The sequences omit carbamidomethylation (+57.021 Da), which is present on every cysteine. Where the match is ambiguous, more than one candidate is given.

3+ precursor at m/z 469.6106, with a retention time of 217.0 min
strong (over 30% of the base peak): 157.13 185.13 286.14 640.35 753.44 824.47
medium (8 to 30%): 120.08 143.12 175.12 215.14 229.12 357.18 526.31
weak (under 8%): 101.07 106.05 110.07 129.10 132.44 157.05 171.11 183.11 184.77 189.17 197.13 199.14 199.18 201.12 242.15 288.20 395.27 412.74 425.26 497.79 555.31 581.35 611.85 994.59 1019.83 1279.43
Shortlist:
  ALLDGLALNTHLR 99%
Calculated mass: 1405.8041 Da | Intensity explained: 81% | From protein: Capping protein, Arp2/3 and myosin-I linker protein 2 (CARMIL2, Q6F5E8) | Location: 481-493 | Taxon: Homo sapiens | Neutral mass: 1405.810 Da | Order not shown by the fragments: A1-L2, G5-L6
Assignments: 110.07 imm(H), 143.12 int(GL-CO), 157.13 a2+, 171.11 int(GL), 175.12 y1+, 185.13 b2+, 201.12 int(LD-CO), 229.12 int(LD), 242.15 int(GLA), 286.14 int(LDG), 288.20 y2+, 357.18 int(DGLA), 412.74 y7++, 425.26 y3+, 497.79 y9++, 526.31 y4+, 555.31 y10++, 611.85 y11++, 640.35 y5+, 753.44 y6+, 824.47 y7+, 994.59 y9+

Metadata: Species sampled: Homo sapiens. The protease here was trypsin. For these spectra the fragmentation method was HCD.